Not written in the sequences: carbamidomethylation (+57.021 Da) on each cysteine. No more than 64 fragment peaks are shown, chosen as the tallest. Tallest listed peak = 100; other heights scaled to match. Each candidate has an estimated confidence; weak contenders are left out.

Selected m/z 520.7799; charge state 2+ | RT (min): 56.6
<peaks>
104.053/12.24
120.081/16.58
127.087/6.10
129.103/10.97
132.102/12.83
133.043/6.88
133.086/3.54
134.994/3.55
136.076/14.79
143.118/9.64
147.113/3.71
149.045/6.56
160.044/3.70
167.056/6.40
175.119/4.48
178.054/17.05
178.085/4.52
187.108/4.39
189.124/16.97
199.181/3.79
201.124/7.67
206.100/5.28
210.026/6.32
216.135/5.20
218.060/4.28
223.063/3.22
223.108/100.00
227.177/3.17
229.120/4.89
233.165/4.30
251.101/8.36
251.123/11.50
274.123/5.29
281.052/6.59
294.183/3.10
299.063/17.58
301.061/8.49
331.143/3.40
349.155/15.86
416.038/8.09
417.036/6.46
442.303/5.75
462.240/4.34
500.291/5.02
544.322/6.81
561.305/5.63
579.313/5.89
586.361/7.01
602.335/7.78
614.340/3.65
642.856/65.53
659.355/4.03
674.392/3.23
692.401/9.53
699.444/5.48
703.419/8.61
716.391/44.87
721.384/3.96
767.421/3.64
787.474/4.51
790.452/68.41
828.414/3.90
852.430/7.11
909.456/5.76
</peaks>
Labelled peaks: 132.102 = y1 +L | 189.124 = y2 +G | 349.155 = y3 +C | 462.240 = y4 +L | 703.419 = y6 +KL | 790.452 = y7 +S | 251.101 = b2 +SY | 579.313 = b5 +SKL | 692.401 = b6 +L | 852.430 = b7 +C | 909.456 = b8 +G | 331.143 = y3-H2O | 561.305 = b5-H2O | 674.392 = b6-H2O | 223.108 = a2 | 199.181 = int LL-CO | 216.135 = int SK | 218.060 = int CG | 227.177 = int LL | 274.123 = int LC | 442.303 = int SKLL | 133.043 = immonium C(cam) | 136.076 = immonium Y
Peptide call: SYSKLLCGL - very strong
Modified residues: only the fixed ones
Chemical formula: C46H77N11O14S
Calculated mass: 1039.5372 Da
Precursor mass error: +7.7 ppm
Intensity explained: 47%
Backbone bonds with an ion: 6 of 8
Protein: Macrophage migration inhibitory factor (MIF, P14174)
Location: 75-83
Cleavage: one end was not made by the enzyme
Order not shown by the fragments: S1-Y2, K4-L5

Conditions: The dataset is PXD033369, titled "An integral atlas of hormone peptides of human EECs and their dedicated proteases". Sample organism: Homo sapiens. Lysates: urea lysis, methanol/chloroform peptide extraction; supernatants acidified. Reduction/alkylation, Oasis HLB SPE. Nano-LC C18 (Poroshell 50 cm), 95 min gradient, Orbitrap Exploris 480 DDA, stepped HCD. Sample conditions: genotype: wild type. Protein digestion was performed with trypsin. Measured on Orbitrap Exploris 480.